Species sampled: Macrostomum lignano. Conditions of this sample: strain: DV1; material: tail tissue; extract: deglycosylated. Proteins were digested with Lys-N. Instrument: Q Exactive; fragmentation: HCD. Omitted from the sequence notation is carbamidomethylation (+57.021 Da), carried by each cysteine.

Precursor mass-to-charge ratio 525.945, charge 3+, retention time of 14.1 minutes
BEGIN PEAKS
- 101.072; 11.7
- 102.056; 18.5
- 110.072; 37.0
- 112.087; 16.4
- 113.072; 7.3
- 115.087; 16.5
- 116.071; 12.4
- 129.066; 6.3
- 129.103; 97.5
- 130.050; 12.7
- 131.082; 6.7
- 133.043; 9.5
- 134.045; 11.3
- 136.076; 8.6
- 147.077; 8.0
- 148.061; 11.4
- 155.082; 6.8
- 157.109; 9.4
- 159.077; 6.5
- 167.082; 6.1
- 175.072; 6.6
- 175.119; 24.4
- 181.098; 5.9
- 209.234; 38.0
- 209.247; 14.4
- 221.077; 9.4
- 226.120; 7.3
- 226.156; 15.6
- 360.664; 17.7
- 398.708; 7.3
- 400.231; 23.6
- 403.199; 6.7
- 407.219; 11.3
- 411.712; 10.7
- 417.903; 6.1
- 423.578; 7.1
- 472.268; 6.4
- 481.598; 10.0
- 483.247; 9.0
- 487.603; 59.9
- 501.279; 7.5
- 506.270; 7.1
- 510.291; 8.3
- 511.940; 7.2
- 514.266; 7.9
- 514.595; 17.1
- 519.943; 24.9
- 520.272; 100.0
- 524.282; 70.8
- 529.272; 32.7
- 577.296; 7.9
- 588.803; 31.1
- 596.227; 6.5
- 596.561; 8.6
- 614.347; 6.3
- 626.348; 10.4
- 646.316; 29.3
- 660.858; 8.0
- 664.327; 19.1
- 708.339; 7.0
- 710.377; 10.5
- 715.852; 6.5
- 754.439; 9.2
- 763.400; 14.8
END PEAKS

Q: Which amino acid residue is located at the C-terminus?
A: D, that is, aspartate.

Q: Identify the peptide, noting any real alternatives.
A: KRDEQRVSIRSSD (confidence 99%)

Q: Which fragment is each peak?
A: 101.072 immonium Q, 102.056 immonium E, 112.087 immonium R-NH3, 134.045 y1, 221.077 y2, 398.708 b6-NH3++, 400.231 b3, 407.219 b6++, 483.247 y12+++, 501.279 a4, 519.943 p-H2O+++, 520.272 p-NH3+++, 524.282 y9++, 529.272 b4, 577.296 y5, 588.803 y10++, 626.348 b10-NH3++, 646.316 y11++, 664.327 y6, 715.852 y12-NH3++, 763.400 y7